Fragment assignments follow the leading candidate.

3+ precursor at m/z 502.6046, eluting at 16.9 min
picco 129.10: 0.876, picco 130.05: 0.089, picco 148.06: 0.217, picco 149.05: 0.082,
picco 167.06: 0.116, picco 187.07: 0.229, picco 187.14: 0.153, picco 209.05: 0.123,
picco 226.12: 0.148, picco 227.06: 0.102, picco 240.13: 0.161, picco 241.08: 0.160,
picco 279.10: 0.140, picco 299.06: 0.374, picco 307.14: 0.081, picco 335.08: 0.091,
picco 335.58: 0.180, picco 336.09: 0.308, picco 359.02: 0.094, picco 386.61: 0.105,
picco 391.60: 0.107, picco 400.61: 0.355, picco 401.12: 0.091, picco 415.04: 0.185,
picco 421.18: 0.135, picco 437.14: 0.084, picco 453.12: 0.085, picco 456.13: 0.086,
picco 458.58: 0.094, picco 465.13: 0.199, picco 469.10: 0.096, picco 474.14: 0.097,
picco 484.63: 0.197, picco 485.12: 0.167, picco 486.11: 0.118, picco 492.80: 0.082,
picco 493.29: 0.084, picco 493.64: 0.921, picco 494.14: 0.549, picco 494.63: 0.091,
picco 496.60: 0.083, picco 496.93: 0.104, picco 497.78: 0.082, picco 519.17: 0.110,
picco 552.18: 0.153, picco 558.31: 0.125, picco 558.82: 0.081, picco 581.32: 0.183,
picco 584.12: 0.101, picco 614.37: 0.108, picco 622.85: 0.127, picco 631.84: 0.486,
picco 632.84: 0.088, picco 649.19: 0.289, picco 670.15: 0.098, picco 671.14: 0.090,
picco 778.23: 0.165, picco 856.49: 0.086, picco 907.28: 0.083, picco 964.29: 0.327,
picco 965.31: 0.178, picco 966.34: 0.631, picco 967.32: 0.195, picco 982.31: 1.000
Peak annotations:
m/z 130.05: y1-18
m/z 148.06: y1
m/z 226.12: b2-18
m/z 279.10: y2
m/z 496.60: precursor-18^3
m/z 496.93: precursor-17^3
m/z 581.32: y9^2
m/z 614.37: b10^2
m/z 622.85: y10-18^2
m/z 631.84: y10^2
Peptide call: DKTLLRDEKKME (fairly high)
PTMs: none; Calculated monoisotopic mass: 1504.7919 Da; Matched intensity: 13%; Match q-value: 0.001; Protein: Talin-1 (TLN1, Q9Y490); Taxon: Homo sapiens; Neutral mass: 1504.792 Da

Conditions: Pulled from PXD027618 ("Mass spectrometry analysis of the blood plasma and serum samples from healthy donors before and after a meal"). Sample species: Homo sapiens. The sample: material: blood serum; clinical group: healthy; extract: endogenous peptides (below 10 kDa ultrafiltrate, C18 desalted). A protease was not used on the sample before the peptides were measured. Instrument | Q Exactive HF.